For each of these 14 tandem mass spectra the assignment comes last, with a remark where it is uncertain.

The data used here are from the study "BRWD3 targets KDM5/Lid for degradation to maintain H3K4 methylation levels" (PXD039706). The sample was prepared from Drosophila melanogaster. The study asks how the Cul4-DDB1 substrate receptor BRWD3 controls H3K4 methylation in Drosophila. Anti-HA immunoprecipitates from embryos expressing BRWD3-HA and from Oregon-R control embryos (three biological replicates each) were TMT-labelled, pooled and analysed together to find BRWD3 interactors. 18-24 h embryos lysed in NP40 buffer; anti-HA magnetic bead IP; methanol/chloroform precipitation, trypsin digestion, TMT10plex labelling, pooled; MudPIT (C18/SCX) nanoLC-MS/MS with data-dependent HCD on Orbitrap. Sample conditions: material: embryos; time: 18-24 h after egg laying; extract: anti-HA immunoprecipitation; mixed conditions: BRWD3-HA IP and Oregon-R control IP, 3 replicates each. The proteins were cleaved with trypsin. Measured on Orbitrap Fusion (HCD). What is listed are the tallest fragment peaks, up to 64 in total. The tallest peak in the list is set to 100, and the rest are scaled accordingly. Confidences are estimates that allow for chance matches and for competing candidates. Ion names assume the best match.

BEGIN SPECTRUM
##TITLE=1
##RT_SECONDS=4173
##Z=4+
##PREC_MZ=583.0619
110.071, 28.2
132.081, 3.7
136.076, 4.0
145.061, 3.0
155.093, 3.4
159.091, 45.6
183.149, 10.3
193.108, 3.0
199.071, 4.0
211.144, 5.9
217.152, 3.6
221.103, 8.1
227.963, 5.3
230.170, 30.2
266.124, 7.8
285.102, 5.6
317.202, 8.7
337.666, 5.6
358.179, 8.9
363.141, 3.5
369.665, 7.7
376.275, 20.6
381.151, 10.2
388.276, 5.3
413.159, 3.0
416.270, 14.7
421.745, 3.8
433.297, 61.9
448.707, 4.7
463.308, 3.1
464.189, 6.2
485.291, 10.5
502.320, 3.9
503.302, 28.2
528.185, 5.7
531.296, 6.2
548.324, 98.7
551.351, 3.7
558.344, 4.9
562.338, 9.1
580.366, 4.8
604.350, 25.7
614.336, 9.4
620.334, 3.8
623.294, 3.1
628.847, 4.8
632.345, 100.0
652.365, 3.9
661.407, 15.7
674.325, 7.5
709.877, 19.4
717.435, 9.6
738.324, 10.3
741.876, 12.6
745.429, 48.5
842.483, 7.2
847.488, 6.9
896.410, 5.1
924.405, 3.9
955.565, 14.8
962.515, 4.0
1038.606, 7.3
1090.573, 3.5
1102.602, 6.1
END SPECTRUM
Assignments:
  110.071 imm(H)
  159.091 imm(W)
  183.149 internal LP-CO
  211.144 internal LP
  217.152 y2^2+
  230.170 intact tag
  266.124 internal HQ
  285.102 internal M(ox)H
  317.202 b1
  358.179 internal PIM(ox)
  376.275 y1
  381.151 internal HQD
  388.276 a2
  413.159 internal M(ox)HQ
  416.270 b2
  433.297 y2
  485.291 b3-H2O
  503.302 b3
  528.185 internal M(ox)HQD
  531.296 y3-NH3
  548.324 y3
  604.350 a4
  614.336 b4-H2O
  620.334 b9^2+
  623.294 internal PIM(ox)HQ
  632.345 b4
  661.407 y4
  717.435 a5
  738.324 internal PIM(ox)HQD
  741.876 b11^2+
  745.429 b5
  842.483 b6
  847.488 y5
  955.565 b7
  962.515 y6
  1038.606 b8-CH4SO
  1090.573 y7
  1102.602 b8
Interpretation: (tmt)-SVSELPIM(ox)HQDWLN(deam)GK(tmt) (0.98)

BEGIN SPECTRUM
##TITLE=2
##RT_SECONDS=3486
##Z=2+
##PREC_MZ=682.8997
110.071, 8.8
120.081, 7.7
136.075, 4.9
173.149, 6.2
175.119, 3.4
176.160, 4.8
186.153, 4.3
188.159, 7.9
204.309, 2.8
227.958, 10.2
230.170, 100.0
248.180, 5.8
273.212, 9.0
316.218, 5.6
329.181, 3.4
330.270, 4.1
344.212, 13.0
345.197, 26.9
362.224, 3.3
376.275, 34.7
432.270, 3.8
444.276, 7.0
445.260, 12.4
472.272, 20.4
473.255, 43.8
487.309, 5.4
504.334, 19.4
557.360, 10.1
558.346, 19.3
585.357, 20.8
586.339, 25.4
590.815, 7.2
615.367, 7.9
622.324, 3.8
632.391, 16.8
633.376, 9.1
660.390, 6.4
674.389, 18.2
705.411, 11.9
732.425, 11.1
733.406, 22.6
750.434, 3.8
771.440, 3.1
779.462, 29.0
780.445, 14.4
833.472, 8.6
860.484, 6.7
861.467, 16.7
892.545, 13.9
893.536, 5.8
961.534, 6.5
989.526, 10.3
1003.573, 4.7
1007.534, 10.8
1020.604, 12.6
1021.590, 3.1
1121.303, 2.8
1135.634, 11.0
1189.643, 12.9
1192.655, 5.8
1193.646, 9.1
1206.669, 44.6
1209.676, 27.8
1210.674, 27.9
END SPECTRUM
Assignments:
  120.081 imm(F)
  230.170 intact tag
  345.197 b1
  376.275 y1
  445.260 a2
  473.255 b2
  487.309 y2-NH3
  504.334 y2
  558.346 a3
  586.339 b3
  615.367 y3-NH3
  632.391 y3
  674.389 prec-NH3^2+
  705.411 a4
  733.406 b4
  779.462 y4
  833.472 a5
  861.467 b5
  892.545 y5
  961.534 a6
  989.526 b6
  1003.573 y6-NH3
  1020.604 y6
Interpretation: (tmt)-N(deam)QLFQQK(tmt) (0.70); or (tmt)-NQ(deam)LFQQK(tmt) (0.25)
The doubt is over which residue is modified.

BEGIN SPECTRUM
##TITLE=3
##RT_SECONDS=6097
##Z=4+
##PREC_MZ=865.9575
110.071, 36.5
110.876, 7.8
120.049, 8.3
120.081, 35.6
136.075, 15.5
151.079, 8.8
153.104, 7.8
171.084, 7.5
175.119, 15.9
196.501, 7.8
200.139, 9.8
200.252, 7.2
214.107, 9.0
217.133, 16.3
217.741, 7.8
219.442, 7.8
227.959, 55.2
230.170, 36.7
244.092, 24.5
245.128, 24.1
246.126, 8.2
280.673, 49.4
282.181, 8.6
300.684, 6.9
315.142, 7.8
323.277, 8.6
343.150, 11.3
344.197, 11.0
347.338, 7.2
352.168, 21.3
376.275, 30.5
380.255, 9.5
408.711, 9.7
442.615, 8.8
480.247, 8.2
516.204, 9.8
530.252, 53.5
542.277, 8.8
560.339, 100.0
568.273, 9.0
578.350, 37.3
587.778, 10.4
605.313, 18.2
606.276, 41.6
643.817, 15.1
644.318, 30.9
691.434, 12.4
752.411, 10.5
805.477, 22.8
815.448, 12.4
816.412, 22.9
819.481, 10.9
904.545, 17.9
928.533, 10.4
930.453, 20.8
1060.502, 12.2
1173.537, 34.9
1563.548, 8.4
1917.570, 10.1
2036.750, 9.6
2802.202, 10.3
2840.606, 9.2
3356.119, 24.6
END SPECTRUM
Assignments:
  120.081 imm(F)
  230.170 intact tag
  344.197 internal PFV
  376.275 y1
  542.277 b3-CH4SO
  560.339 y2-H2O
  568.273 internal PLNEN
  578.350 y2
  606.276 b3
  691.434 y3
  752.411 b5-CH4SO
  805.477 y4
  816.412 b5
  904.545 y5
  930.453 b6
  1173.537 b8
Interpretation: (tmt)-NM(ox)DPLNENIVSLLQGSQDPFVVNIW(ox)K(tmt) (0.40)

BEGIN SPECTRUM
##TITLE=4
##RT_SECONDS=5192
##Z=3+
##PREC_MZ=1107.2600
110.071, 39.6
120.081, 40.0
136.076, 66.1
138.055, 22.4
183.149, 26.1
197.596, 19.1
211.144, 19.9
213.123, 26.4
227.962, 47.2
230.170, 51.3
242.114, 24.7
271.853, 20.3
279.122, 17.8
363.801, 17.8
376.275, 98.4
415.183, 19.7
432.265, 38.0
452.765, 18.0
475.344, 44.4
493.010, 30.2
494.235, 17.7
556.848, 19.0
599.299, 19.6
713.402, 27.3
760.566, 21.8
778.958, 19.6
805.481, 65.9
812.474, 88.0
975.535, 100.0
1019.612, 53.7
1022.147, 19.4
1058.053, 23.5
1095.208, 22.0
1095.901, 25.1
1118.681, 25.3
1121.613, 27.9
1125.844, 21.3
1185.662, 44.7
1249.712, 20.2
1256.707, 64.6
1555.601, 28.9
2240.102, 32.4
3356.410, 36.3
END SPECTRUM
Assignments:
  136.076 imm(Y)
  183.149 internal PL-CO
  211.144 internal PL
  230.170 intact tag
  242.114 internal PGS
  376.275 y1
  432.265 b2
  475.344 y2
  713.402 b5
  805.481 y5
  812.474 b6
  975.535 b7
  1019.612 y7
  1118.681 y8
  1185.662 b9
  1249.712 y9
  1256.707 b10
Interpretation: (tmt)-TTPPSVYPLAPGSAAQTN(deam)SMVTLGC(cam)LVK(tmt) (0.60); or (tmt)-TTPPSVYPLAPGSAAQ(deam)TNSMVTLGC(cam)LVK(tmt) (0.25); or (tmt)-TTPPSVYPLAPGSAAQTNSMVTLGC(cam)LVK(tmt) at M+1 (0.05)
The 1 Da shift has two readings: isotope or deamidation.

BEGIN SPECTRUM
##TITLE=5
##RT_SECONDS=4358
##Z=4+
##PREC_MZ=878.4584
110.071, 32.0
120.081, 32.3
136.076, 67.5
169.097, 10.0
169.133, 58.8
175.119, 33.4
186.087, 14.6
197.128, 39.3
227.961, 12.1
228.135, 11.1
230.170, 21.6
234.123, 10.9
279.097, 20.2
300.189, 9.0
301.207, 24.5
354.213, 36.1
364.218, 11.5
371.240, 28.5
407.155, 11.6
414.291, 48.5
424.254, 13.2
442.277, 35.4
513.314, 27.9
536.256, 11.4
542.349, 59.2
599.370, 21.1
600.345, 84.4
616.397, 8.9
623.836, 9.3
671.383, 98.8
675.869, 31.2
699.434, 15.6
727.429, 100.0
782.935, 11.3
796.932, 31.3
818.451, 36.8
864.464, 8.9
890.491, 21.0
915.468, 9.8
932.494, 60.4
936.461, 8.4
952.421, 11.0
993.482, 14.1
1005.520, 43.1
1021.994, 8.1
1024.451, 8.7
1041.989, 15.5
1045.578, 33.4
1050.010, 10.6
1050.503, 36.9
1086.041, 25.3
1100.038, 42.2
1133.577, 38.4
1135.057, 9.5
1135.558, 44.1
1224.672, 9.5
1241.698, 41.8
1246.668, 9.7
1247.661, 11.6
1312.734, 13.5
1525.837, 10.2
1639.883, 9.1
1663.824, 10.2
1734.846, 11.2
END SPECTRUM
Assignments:
  110.071 imm(H)
  120.081 imm(F)
  136.076 imm(Y)
  169.097 internal AP
  169.133 internal PV-CO
  175.119 y1
  186.087 internal QG
  197.128 internal PV
  228.135 internal LN
  230.170 intact tag
  279.097 internal YD
  301.207 b1
  354.213 y3-NH3
  371.240 y3
  407.155 internal QYD
  414.291 b2
  424.254 internal PVLN
  442.277 y4
  513.314 y5
  542.349 b3
  599.370 b4
  600.345 y6
  671.383 y7
  699.434 a5
  727.429 b5
  818.451 y8
  890.491 b6
  915.468 y9-NH3
  932.494 y9
  993.482 b17^2+
  1005.520 b7
  1021.994 b18^2+
  1041.989 b19-NH3^2+
  1045.578 y10
  1050.503 b19^2+
  1100.038 b20^2+
  1133.577 b8
  1135.558 b21^2+
  1224.672 y12-NH3
  1241.698 y12
  1246.668 b9
  1247.661 b9 isotope
  1312.734 y13
  1525.837 y16
Interpretation: (tmt)-AIQGQYDQLGGSSQAHN(deam)GGVAPVLNFASAAPVR (0.45); or (tmt)-AIQGQYDQLGGSSQ(deam)AHNGGVAPVLNFASAAPVR (0.40)
The doubt is over which residue is modified.

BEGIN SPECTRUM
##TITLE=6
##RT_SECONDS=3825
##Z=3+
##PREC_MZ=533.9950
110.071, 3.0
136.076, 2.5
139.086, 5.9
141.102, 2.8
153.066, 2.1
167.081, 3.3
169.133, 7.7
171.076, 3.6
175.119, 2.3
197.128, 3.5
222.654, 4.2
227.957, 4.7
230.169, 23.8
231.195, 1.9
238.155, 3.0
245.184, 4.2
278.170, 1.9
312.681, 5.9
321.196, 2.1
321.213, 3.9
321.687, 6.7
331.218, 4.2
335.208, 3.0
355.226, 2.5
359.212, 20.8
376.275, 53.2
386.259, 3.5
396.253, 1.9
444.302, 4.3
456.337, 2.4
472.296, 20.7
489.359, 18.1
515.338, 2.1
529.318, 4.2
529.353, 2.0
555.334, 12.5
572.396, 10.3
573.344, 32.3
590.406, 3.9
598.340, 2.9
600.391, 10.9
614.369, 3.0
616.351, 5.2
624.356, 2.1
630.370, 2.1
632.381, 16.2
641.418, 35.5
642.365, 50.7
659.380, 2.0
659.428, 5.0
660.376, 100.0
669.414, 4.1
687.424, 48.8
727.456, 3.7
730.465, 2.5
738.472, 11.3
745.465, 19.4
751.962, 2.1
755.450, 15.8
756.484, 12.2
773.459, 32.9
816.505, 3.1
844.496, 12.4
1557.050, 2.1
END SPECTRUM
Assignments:
  139.086 internal PS(-h2o)-CO
  153.066 internal S(-h2o)T-H2O
  167.081 internal PS(-h2o)
  171.076 internal S(-h2o)T
  230.169 intact tag
  245.184 y2^2+
  321.213 y4-H2O^2+
  331.218 a1
  359.212 b1
  376.275 y1
  444.302 a2
  472.296 b2
  489.359 y2
  555.334 b3-H2O
  572.396 y3-H2O
  573.344 b3
  590.406 y3
  632.381 a4
  641.418 y4-H2O
  642.365 b4-H2O
  659.428 y4
  660.376 b4
  738.472 y5-H2O
  745.465 a5
  755.450 b5-H2O
  756.484 y5
  773.459 b5
  816.505 a6
  844.496 b6
Interpretation: (tmt)-EITSLAPS(-h2o)TIK(tmt) (0.60); or (tmt)-EITSLAPST(-h2o)IK(tmt) (0.30)
The doubt is over which residue is modified.

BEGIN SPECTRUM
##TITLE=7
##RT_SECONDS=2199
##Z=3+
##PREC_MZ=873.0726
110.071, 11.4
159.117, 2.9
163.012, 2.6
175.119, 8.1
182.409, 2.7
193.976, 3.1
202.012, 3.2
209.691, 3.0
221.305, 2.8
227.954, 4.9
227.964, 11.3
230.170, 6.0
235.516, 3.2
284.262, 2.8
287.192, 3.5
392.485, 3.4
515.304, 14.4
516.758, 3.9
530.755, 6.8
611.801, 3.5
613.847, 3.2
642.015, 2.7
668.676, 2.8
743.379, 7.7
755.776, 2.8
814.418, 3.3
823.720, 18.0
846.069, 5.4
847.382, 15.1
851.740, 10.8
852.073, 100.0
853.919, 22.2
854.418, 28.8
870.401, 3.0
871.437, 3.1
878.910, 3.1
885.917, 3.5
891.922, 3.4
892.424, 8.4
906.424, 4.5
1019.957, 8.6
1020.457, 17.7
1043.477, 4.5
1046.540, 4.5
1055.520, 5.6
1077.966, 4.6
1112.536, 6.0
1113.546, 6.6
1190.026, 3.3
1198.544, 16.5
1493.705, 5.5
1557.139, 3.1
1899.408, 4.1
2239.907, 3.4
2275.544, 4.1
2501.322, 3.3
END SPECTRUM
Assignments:
  175.119 y1
  230.170 intact tag
  287.192 b1
  515.304 b3
  530.755 b8^2+
  611.801 y13-H2O^2+
  743.379 y7
  814.418 y8
  847.382 b6
  851.740 prec-CH4SO^3+
  853.919 y18-CH4SO^2+
  854.418 y9-NH3
  871.437 y9
  885.917 y18^2+
  1043.477 b8-NH3
  1055.520 y11
  1112.536 y12
  1113.546 y12 isotope
  1493.705 y16-CH4SO
Interpretation: (tmt)-GIDGC(cam)DGRP(ox)GM(ox)QGPSGAP(ox)GQNGVR (0.40)

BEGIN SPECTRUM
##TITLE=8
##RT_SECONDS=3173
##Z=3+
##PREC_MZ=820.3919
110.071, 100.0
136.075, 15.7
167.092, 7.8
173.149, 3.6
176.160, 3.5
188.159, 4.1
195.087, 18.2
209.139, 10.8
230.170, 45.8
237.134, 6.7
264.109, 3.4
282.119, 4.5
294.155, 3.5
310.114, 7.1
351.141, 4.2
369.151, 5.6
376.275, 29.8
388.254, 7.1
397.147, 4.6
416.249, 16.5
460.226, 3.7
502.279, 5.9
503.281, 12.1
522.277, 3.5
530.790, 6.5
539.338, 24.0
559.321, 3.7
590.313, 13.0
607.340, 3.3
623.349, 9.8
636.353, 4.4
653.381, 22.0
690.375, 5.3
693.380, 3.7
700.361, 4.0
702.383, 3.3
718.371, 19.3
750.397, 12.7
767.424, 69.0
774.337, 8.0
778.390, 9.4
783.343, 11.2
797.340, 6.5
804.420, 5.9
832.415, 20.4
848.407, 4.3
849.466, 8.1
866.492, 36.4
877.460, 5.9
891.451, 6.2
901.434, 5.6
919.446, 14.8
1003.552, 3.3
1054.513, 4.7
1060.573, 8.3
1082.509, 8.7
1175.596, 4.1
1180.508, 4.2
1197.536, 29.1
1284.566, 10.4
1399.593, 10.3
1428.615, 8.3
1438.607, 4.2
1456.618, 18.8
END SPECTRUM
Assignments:
  110.071 imm(H)
  136.075 imm(Y)
  167.092 internal GH-CO
  195.087 internal GH
  209.139 internal HV-CO
  230.170 intact tag
  237.134 internal HV
  294.155 internal GHV
  310.114 internal N(deam)GH
  376.275 y1
  388.254 a1
  397.147 internal SN(deam)GH
  416.249 b1
  502.279 y6^2+
  503.281 b2
  522.277 y7-NH3^2+
  530.790 y7^2+
  539.338 y2
  590.313 b3
  636.353 y3-NH3
  653.381 y3
  690.375 a4
  700.361 b4-H2O
  718.371 b4
  750.397 y4-NH3
  767.424 y4
  797.340 b12^2+
  804.420 a5
  832.415 b5
  849.466 y5-NH3
  866.492 y5
  891.451 a6
  901.434 b6-H2O
  919.446 b6
  1003.552 y6
  1054.513 a7
  1060.573 y7
  1082.509 b7
  1175.596 y8
  1180.508 b8-NH3
  1197.536 b8
  1284.566 b9
  1399.593 b10
  1428.615 a11
  1438.607 b11-H2O
  1456.618 b11
Interpretation: (tmt)-WSSQNSYDSN(deam)GHVNNYK(tmt) (0.99)

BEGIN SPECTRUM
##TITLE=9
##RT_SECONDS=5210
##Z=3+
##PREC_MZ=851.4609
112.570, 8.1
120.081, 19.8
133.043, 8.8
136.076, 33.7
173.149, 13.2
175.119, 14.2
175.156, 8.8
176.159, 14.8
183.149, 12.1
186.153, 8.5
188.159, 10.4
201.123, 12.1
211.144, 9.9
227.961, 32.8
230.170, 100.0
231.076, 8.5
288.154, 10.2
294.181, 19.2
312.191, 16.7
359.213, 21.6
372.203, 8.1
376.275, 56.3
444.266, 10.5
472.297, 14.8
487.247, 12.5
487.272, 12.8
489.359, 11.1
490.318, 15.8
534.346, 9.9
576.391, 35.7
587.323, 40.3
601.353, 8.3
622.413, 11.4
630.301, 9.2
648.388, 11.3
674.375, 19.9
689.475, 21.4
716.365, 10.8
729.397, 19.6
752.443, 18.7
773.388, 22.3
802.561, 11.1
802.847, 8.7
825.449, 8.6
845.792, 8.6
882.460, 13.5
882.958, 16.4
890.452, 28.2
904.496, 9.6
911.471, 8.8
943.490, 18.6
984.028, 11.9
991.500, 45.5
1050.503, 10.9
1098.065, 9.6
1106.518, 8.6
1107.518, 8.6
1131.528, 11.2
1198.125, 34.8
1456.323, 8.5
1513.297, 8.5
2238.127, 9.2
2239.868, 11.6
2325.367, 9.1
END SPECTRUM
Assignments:
  120.081 imm(F)
  230.170 intact tag
  359.213 b1
  376.275 y1
  472.297 b2
  490.318 y2
  587.323 b3
  716.365 b4
  752.443 y8^2+
  845.792 prec-NH3^3+
  882.460 b11^2+
  882.958 b11^2+ isotope
  904.496 y5
Interpretation: (tmt)-ELDEAFDK(tmt)IEDLE(cam)NK(tmt) (0.50); or (tmt)-ELDEAFDK(tmt)IED(cam)LENK(tmt) (0.05); or (tmt)-ELDE(cam)AFDK(tmt)IEDLENK(tmt) (0.05)
The doubt is over which residue is modified.

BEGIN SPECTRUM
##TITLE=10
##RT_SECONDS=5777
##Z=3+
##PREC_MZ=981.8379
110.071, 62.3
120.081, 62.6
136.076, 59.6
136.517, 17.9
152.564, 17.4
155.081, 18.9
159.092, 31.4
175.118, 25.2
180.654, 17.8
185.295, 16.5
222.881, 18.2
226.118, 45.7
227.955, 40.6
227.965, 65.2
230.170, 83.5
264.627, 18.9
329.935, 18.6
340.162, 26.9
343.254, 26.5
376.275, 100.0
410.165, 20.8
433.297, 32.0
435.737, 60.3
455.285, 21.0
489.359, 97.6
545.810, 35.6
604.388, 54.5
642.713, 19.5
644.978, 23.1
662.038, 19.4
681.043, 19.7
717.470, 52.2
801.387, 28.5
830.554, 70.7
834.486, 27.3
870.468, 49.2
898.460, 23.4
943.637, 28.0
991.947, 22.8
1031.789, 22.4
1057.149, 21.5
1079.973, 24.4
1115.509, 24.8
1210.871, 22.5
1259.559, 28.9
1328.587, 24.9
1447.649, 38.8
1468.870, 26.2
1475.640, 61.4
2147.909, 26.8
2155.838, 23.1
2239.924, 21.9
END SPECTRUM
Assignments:
  159.092 imm(W)
  226.118 internal PGA
  230.170 intact tag
  340.162 internal PGAN
  343.254 b1
  376.275 y1
  455.285 internal ILID
  489.359 y2
  604.388 y3
  717.470 y4
  830.554 y5
  870.468 a6
  898.460 b6
  943.637 y6
  1115.509 b8
  1259.559 b10
  1328.587 b11-H2O
  1447.649 a12
  1468.870 y11
  1475.640 b12
Interpretation: (tmt)-LN(-nh3)TNGWC(cam)GGSSEPGANWILIDLK(tmt) (0.40); or (tmt)-LNTN(-nh3)GWC(cam)GGSSEPGANWILIDLK(tmt) (0.30)
The doubt is over which residue is modified.

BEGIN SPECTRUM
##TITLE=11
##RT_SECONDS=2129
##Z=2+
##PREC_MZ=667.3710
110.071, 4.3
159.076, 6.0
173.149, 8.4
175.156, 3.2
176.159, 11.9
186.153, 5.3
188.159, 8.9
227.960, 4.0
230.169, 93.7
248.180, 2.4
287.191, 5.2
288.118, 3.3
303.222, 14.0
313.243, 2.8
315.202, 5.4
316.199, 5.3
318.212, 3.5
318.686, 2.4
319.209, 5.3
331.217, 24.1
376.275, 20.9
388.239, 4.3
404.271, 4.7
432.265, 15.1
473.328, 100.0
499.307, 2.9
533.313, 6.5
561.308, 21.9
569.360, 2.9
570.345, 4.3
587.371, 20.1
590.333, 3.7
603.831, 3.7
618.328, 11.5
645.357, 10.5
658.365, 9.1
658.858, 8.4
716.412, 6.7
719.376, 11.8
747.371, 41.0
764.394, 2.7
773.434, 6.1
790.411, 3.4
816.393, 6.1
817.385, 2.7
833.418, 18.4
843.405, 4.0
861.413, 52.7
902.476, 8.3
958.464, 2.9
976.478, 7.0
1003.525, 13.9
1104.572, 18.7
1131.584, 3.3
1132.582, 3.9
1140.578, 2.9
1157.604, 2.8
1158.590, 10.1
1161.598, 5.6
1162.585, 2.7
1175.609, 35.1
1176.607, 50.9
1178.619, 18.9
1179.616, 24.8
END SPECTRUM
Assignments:
  230.169 intact tag
  303.222 a1
  331.217 b1
  376.275 y1
  404.271 a2
  432.265 b2
  473.328 y2
  533.313 a3
  561.308 b3
  569.360 y3-H2O
  570.345 y3-NH3
  587.371 y3
  658.365 prec-H2O^2+
  658.858 prec-NH3^2+
  719.376 a4
  747.371 b4
  773.434 y4
  833.418 a5
  843.405 b5-H2O
  861.413 b5
  902.476 y5
  958.464 b6
  1003.525 y6
Interpretation: (tmt)-TTEE(cam)NPK(tmt) (0.50); or (tmt)-TTE(cam)ENPK(tmt) (0.25)
The doubt is over which residue is modified.

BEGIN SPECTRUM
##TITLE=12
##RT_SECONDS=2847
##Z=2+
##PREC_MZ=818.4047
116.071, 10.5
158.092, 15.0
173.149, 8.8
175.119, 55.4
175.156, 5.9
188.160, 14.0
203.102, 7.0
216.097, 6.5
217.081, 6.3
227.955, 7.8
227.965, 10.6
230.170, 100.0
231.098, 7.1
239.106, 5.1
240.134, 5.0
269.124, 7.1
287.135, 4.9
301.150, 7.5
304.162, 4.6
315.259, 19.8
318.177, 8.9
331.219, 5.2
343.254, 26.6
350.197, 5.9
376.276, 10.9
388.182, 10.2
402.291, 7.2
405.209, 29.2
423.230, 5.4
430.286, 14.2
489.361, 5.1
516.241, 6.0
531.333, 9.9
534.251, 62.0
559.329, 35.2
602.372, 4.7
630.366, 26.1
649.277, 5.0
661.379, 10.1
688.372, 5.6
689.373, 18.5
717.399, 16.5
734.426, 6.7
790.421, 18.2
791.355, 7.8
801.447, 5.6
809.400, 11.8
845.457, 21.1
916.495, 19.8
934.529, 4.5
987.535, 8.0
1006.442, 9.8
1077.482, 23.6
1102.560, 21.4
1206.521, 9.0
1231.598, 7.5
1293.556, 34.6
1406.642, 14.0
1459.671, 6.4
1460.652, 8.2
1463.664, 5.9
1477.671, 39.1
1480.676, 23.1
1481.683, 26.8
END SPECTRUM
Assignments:
  158.092 y1-NH3
  175.119 y1
  203.102 internal SE(me)-CO
  216.097 internal SQ
  217.081 internal SE
  230.170 intact tag
  231.098 internal SE(me)
  269.124 internal ASQ-H2O
  287.135 internal ASQ
  301.150 y2-NH3
  315.259 a1
  318.177 y2
  343.254 b1
  388.182 y3-NH3
  402.291 a2
  405.209 y3
  430.286 b2
  516.241 y4-H2O
  531.333 a3
  534.251 y4
  559.329 b3
  602.372 a4
  630.366 b4
  649.277 y5
  717.399 b5
  791.355 y7
  809.400 prec-H2O^2+
  845.457 b6
  916.495 b7
  987.535 b8
  1006.442 y9
  1077.482 y10
  1102.560 b9
  1206.521 y11
  1231.598 b10
  1293.556 y12
Interpretation: (tmt)-LSEASQAADESE(me)R (0.90)

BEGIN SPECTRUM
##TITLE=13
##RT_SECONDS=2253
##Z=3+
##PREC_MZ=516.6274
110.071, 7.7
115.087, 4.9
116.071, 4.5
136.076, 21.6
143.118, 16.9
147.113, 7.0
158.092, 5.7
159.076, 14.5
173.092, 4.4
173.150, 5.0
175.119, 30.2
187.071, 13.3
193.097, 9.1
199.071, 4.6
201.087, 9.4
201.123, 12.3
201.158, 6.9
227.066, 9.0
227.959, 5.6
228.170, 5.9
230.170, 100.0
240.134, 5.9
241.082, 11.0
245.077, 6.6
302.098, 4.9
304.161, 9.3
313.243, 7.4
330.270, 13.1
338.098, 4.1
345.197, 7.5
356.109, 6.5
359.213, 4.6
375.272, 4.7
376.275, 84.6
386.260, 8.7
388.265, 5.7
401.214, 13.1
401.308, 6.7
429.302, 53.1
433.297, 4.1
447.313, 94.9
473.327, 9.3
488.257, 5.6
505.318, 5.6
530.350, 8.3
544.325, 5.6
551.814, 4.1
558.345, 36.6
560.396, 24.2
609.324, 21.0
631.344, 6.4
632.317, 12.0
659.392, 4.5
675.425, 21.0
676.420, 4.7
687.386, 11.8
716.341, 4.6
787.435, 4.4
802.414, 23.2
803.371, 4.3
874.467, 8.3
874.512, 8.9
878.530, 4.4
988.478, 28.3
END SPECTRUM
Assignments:
  159.076 internal DA-CO
  173.092 internal AE-CO
  187.071 internal DA
  201.087 internal AE
  227.066 internal ED-H2O
  230.170 intact tag
  245.077 internal ED
  302.098 internal DAD
  330.270 a1
  376.275 y1
  401.308 a2
  429.302 b2
  447.313 y2
  530.350 a3
  558.345 b3
  560.396 y3
  659.392 a4
  675.425 y4
  687.386 b4
  802.414 b5
  988.478 b7
Interpretation: K(tmt)AEEDADLAK(tmt) (0.98)

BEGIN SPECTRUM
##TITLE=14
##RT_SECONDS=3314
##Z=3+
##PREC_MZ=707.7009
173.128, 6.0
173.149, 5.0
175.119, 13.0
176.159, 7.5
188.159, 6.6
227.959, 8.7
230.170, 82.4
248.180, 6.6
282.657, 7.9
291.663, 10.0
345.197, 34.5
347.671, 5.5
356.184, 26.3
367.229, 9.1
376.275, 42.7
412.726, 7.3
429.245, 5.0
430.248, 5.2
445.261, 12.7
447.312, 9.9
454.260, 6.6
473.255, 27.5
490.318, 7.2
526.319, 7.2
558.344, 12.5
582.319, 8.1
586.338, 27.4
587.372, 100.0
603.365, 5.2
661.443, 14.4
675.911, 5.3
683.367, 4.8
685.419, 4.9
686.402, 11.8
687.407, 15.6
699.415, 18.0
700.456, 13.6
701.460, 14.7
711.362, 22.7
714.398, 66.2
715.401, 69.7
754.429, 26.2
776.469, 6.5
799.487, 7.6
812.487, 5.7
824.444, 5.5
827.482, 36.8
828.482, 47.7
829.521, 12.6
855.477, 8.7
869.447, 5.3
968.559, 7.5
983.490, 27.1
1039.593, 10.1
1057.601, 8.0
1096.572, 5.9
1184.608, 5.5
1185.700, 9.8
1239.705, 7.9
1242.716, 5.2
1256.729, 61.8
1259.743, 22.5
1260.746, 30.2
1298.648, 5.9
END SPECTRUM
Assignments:
  175.119 y1
  230.170 intact tag
  282.657 b3-H2O^2+
  291.663 b3^2+
  347.671 b4-NH3^2+
  356.184 b4^2+
  367.229 b1
  412.726 b5^2+
  454.260 b2
  582.319 b3
  683.367 a4
  711.362 b4
  824.444 b5
  869.447 y7
  983.490 y8
  1096.572 y9
Interpretation: (tmt)-HSQELNSINDQLE(-h2o)NLR (0.70); or (tmt)-HSQELNSIND(-h2o)QLENLR (0.10)
The doubt is over which residue is modified.